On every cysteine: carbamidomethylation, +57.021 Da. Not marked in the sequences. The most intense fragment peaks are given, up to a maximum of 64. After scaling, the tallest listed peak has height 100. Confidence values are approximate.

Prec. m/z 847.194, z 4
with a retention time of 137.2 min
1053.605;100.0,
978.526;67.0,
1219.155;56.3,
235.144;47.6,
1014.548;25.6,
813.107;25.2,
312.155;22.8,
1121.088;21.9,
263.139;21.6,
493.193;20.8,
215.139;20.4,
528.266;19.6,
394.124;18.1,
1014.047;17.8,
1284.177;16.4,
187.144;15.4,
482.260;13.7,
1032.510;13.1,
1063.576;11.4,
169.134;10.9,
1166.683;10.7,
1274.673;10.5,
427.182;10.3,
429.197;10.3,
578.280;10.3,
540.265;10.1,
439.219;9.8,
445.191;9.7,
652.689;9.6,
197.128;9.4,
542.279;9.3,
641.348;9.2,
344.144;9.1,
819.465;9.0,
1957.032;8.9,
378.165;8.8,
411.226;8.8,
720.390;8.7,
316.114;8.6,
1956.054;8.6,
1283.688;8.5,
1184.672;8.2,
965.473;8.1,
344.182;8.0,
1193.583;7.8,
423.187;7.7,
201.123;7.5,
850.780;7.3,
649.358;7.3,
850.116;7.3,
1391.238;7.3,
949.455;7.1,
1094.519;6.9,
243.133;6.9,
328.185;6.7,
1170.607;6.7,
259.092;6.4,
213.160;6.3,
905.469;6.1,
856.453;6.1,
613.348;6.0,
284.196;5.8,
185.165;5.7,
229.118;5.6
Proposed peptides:
1) VYDDITLEPVDVAPPIKDLVVEHEFIYEK - 0.99
Matched intensity: 63% | Organism: Aquifex aeolicus | Observed mass: 3384.747 Da | Stretches of unproven order: V1-Y2, I5-L7, P9-V10, P14-V20, H23-I26, Y27-K29
Fragment matches:
mz,ion
978.53,y16 2+
1219.16,y21 2+
235.14,a2
1014.55,y17 2+ iso1
813.11,y21 3+
312.16,int PVD
1121.09,y19 2+
263.14,b2
493.19,b4
215.14,int IT
394.12,int YDD
1014.05,y17 2+
187.14,int IT-CO
482.26,int PVDVA
1063.58,y18 2+
169.13,int PV-CO
1274.67,y22-H2O 2+
439.22,y3
445.19,int DDIT
652.69,y16 3+
197.13,int PV
344.14,int DDI
378.17,b3
411.23,int PVDV
1956.05,y16
1283.69,y22 2+
965.47,y7
344.18,int TLE
1193.58,y9
201.12,int DI-CO
949.46,b8
1094.52,y8
243.13,int LE
328.19,int DLV
213.16,int LV
185.17,int LV-CO
229.12,int DI

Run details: The sample was obtained from Aquifex aeolicus. Conditions of this sample: strain: VF5; material: cells; medium: SME mineral medium with H2/CO2 and thiosulfate; time: late exponential phase; extract: soluble fraction. The sample was digested using trypsin. Data were collected with HCD fragmentation on Q Exactive.